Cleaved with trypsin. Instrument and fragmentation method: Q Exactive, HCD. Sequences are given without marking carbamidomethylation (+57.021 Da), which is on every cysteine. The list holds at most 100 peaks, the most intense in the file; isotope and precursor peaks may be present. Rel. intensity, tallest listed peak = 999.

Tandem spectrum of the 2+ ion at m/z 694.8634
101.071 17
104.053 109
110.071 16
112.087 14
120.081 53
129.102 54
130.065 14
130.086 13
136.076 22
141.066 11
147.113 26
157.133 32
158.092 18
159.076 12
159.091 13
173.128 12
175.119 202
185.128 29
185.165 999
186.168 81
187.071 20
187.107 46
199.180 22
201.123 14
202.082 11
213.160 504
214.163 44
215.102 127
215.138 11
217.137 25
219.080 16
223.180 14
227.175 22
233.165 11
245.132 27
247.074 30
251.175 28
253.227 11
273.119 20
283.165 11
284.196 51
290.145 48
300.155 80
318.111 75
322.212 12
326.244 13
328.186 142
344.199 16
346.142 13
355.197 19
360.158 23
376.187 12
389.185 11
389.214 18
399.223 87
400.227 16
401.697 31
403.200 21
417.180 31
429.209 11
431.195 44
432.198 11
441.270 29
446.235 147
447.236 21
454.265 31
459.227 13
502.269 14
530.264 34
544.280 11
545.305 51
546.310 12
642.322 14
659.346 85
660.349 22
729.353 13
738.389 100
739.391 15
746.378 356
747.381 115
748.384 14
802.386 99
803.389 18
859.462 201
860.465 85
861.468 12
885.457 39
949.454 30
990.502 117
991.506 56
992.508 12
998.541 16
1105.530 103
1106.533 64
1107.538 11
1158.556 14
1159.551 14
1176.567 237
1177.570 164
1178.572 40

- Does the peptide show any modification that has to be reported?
  No, nothing to report.

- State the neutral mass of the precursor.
  1387.712 Da, i.e. (m/z − 1.00728) × 2.

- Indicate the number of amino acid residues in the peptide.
  Number of residues: 13.

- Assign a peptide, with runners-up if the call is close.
  - VIADMLSNVGVDR, firm

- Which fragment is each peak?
  104.053 -> M immonium | 112.087 -> R-NH3 immonium | 157.133 -> int IA-CO | 158.092 -> y1-NH3 | 159.076 -> int AD-CO | 173.128 -> int LS-CO | 175.119 -> y1 | 185.128 -> int IA | 185.165 -> a2 | 186.168 -> a2 13C | 187.071 -> int AD | 187.107 -> int VD-CO | 201.123 -> int LS | 202.082 -> int SN | 213.160 -> b2 | 214.163 -> b2 13C | 215.102 -> int VD | 217.137 -> int ML-CO | 219.080 -> int DM-CO | 245.132 -> int ML | 247.074 -> int DM | 273.119 -> y2-NH3 | 284.196 -> b3 | 290.145 -> y2 | 300.155 -> int IAD | 318.111 -> int ADM | 360.158 -> int DML | 389.214 -> y3 | 399.223 -> b4 | 400.227 -> b4 13C | 429.209 -> y4-NH3 | 431.195 -> int IADM | 432.198 -> int IADM 13C | 446.235 -> y4 | 447.236 -> y4 13C | 502.269 -> a5 | 530.264 -> b5 | 545.305 -> y5 | 546.310 -> y5 13C | 642.322 -> y6-NH3 | 659.346 -> y6 | 660.349 -> y6 13C | 729.353 -> y7-NH3 | 746.378 -> y7 | 747.381 -> y7 13C | 748.384 -> y7 13C2 | 859.462 -> y8 | 860.465 -> y8 13C | 861.468 -> y8 13C2 | 990.502 -> y9 | 991.506 -> y9 13C | 992.508 -> y9 13C2 | 1105.530 -> y10 | 1106.533 -> y10 13C | 1107.538 -> y10 13C2 | 1158.556 -> y11-H2O | 1159.551 -> y11-H2O 13C | 1176.567 -> y11 | 1177.570 -> y11 13C | 1178.572 -> y11 13C2

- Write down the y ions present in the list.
  y1, y2, y3, y4, y5, y6, y7, y8, y9, y10 and y11.

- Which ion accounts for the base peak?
  The peak at m/z 185.165 comes from a2, that is, the first 2 residues (VI), charge 1+, minus CO.

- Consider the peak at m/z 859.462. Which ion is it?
  The peak at m/z 859.462 is y8: the last 8 residues (LSNVGVDR), charge 1+.